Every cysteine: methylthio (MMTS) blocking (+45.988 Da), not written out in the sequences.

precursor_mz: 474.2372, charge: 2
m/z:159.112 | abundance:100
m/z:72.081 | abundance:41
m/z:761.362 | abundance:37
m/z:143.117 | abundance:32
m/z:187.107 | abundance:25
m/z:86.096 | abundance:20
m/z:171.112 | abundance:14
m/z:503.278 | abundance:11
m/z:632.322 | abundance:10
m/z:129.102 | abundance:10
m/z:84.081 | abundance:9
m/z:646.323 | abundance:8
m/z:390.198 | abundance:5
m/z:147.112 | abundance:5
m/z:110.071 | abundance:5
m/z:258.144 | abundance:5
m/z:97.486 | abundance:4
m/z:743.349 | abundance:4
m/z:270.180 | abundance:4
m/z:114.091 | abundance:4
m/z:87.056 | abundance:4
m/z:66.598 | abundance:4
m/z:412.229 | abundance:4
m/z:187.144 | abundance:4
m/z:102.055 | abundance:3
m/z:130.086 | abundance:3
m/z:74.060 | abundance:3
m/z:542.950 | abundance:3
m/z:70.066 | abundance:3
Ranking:
1. SVEELNEK, 0.99
Modifications: none | Chemical formula: C39H66N10O17 | Mass error: -0.9 ppm | Share of listed intensity explained: 76% | Bonds covered: 5 of 7 | Organism: Saccharomyces cerevisiae | Measured neutral mass: 946.460 Da | Residues the ladder does not order: S1-V2, N6-E7
Matched peaks:
m/z 72.081: imm. V
m/z 84.081: imm. K-NH3
m/z 86.096: imm. L/I
m/z 87.056: imm. N
m/z 102.055: imm. E
m/z 129.102: y1-H2O
m/z 130.086: y1-NH3
m/z 147.112: y1
m/z 159.112: a2
m/z 187.107: b2
m/z 258.144: y2-H2O
m/z 390.198: y3
m/z 503.278: y4
m/z 632.322: y5
m/z 743.349: y6-H2O
m/z 761.362: y6

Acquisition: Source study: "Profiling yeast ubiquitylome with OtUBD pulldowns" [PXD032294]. The origin of the sample is Saccharomyces cerevisiae. Proteins were subjected to digestion with trypsin. The instrument used was Q Exactive.